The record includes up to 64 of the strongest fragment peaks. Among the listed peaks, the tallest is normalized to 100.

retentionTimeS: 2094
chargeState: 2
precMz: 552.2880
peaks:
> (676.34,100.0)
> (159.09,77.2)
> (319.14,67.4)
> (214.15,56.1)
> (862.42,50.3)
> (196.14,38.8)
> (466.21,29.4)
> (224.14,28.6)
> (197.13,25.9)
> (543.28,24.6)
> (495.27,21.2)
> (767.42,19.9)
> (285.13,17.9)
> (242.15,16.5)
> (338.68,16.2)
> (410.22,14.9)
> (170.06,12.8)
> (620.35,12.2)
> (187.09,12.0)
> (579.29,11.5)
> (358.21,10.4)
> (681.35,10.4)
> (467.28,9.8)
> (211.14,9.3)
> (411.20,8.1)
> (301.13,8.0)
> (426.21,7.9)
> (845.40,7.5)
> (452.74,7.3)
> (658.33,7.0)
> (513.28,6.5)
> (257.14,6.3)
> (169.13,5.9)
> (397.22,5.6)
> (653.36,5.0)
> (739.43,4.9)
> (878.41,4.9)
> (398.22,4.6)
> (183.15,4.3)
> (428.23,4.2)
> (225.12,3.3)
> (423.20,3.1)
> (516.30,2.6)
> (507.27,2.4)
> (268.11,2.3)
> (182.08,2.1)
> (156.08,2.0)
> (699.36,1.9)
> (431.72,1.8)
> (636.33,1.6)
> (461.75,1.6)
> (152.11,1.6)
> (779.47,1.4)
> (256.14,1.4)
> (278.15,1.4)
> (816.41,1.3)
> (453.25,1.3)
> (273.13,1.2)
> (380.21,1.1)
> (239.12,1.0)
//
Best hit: QIWPLFHY
Estimated confidence: 50%
Other candidates: QLWPLFHY, probability 50%
Fragment assignments (first sequence):
159.09 → imm W
182.08 → y1
183.15 → int. PL-CO
211.14 → int. PL
214.15 → a2
224.14 → b2-H2O
225.12 → b2-NH3
242.15 → b2
257.14 → int. FH-CO
285.13 → int. FH
301.13 → y2-H2O
319.14 → y2
338.68 → y5(2+)
358.21 → int. PLF
397.22 → int. IWP
398.22 → int. LFH
410.22 → b3-H2O
411.20 → b3-NH3
428.23 → b3
431.72 → y6(2+)
452.74 → b7-H2O(2+)
461.75 → b7(2+)
466.21 → y3
495.27 → int. PLFH
507.27 → b4-H2O
543.28 → precursor-H2O(2+)
579.29 → y4
620.35 → b5-H2O
676.34 → y5
767.42 → b6-H2O
862.42 → y6

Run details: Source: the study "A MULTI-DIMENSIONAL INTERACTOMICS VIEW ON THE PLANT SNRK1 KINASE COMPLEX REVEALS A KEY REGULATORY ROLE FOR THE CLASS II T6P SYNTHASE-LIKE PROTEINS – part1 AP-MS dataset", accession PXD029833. The material is from Arabidopsis thaliana. Digestion of the proteins employed trypsin.